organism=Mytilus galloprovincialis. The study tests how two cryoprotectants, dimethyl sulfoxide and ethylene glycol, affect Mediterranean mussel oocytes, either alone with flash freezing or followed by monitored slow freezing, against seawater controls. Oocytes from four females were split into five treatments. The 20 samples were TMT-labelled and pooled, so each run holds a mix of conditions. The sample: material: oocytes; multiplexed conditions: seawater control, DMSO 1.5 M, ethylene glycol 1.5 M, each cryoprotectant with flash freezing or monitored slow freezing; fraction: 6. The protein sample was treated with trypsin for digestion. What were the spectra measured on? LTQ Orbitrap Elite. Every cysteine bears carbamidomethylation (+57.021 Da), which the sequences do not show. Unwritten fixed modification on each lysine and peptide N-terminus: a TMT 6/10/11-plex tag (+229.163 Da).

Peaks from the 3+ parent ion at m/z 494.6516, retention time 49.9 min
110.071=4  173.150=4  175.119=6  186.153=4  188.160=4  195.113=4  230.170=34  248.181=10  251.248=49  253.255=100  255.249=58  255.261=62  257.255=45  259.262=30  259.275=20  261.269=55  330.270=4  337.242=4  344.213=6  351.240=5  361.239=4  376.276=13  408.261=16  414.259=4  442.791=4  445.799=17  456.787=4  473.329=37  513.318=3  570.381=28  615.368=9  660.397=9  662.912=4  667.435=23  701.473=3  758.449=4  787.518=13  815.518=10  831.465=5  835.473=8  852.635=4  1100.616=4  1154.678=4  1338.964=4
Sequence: NKNPPPK
Estimated confidence: 0.99
Alternatives: none
Modified residues: only the fixed ones | Error: -0.3 ppm | Intensity explained: 26% | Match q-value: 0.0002 | Protein match: Importin subunit alpha (MGAL_10B076265, A0A8B6CGX8) | Protein positions: 229-235 | Observed mass: 1480.933 Da | Residues the ladder does not order: none
Annotated peaks:
110.071=4[none]  173.150=4[none]  175.119=6[none]  186.153=4[none]  188.160=4[none]  195.113=4[none]  230.170=34[intact tag]  248.181=10[none]  251.248=49[none]  253.255=100[none]  255.249=58[none]  255.261=62[none]  257.255=45[none]  259.262=30[none]  259.275=20[none]  261.269=55[none]  330.270=4[none]  337.242=4[none]  344.213=6[b1]  351.240=5[b2++]  361.239=4[none]  376.276=13[y1]  408.261=16[b3++]  414.259=4[none]  442.791=4[none]  445.799=17[none]  456.787=4[b4++]  473.329=37[y2]  513.318=3[none]  570.381=28[y3]  615.368=9[none]  660.397=9[none]  662.912=4[none]  667.435=23[y4]  701.473=3[b2]  758.449=4[none]  787.518=13[a3]  815.518=10[b3]  831.465=5[none]  835.473=8[none]  852.635=4[none]  1100.616=4[none]  1154.678=4[none]  1338.964=4[none]